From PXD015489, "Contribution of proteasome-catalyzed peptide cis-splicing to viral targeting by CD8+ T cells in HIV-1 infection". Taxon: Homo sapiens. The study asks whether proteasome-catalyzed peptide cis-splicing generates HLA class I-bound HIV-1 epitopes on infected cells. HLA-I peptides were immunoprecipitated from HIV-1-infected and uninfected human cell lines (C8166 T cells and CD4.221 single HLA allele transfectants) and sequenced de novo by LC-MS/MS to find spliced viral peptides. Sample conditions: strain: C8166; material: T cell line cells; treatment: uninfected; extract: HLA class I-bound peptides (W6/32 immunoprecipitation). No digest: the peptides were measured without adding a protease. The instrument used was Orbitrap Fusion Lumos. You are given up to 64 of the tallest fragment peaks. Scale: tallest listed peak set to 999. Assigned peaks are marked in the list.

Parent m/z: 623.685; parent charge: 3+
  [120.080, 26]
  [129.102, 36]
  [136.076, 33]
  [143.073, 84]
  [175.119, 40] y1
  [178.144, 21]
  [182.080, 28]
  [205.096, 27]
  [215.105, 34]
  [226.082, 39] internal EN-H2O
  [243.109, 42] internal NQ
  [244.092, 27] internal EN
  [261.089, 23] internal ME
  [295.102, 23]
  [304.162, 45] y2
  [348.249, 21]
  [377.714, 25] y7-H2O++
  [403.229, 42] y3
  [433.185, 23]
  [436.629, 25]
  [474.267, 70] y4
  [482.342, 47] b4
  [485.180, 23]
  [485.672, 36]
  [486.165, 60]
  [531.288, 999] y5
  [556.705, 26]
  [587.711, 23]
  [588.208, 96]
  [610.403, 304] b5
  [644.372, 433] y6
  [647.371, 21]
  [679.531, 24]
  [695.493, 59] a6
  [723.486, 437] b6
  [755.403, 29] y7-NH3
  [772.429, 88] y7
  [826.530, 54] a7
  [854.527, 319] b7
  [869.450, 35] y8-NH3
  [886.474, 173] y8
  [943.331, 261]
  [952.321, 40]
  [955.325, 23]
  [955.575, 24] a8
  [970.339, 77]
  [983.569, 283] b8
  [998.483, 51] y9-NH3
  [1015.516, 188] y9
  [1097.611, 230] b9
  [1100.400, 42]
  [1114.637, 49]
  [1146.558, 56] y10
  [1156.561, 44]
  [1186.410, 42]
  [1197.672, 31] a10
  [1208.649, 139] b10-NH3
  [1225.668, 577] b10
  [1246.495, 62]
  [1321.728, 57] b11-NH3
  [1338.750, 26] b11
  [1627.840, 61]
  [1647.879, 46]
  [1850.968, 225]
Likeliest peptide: LRVLQLMENQIGAVER (prob. 0.99)
Share of listed intensity explained: 75% | Bonds covered: 12 of 15 | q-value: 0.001 | Organism: Homo sapiens | Neutral mass: 1868.033 Da | Order not shown by the fragments: L1-L4